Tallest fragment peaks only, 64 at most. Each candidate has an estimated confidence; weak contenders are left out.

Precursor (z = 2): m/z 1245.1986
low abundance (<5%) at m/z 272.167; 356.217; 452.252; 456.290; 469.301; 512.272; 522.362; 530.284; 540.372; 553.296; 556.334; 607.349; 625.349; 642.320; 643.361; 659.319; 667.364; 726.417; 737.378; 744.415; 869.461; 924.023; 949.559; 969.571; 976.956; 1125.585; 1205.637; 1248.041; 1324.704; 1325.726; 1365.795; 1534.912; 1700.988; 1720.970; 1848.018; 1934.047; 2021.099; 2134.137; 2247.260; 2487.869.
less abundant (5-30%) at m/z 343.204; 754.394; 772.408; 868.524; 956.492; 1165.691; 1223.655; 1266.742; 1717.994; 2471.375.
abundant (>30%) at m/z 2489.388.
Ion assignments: y2 at 272.17, y3 at 343.20, y4 at 456.29, y8 at 868.52, y9 at 969.57, y11 at 1165.69, y12 at 1266.74, y13 at 1365.80, y17 at 1717.99, y18²⁺ at 924.02, y19 at 1934.05, y20 at 2021.10, y21 at 2134.14, y22 at 2247.26, b3 at 356.22, b4 at 469.30, b5 at 556.33, b6 at 643.36, b7 at 772.41, b8 at 869.46, b9 at 956.49, b12 at 1223.66, b13 at 1324.70, y17-NH3 at 1700.99, b6-H2O at 625.35, b7-H2O at 754.39, b12-H2O at 1205.64, a7 at 744.42, prec at 2489.39, int. PSPAV at 452.25, int. PSPAVT at 553.30
Peptide matches: {"ELILSSEPSPAVTPVTPTTLIAPR": "99%"}
Modified residues: none | Formula: C112H189N27O36 | Monoisotopic mass: 2488.3789 Da | Error: +1.5 ppm | Share of listed intensity explained: 87% | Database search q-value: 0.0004 | Neutral mass: 2488.383 Da

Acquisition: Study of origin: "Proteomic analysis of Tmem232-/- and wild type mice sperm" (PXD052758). Source species: Mus musculus. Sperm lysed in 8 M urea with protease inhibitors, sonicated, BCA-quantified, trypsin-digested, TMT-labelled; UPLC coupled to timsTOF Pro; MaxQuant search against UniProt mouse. Sample conditions: material: sperm from caudal epididymis; time: 8 weeks old; multiplexed genotypes: Tmem232 knockout and wild type. Protease: trypsin. MS/MS acquired on timsTOF Pro. The peak lists were processed by MaxQuant, which moves fragments of known charge to their 1+ m/z.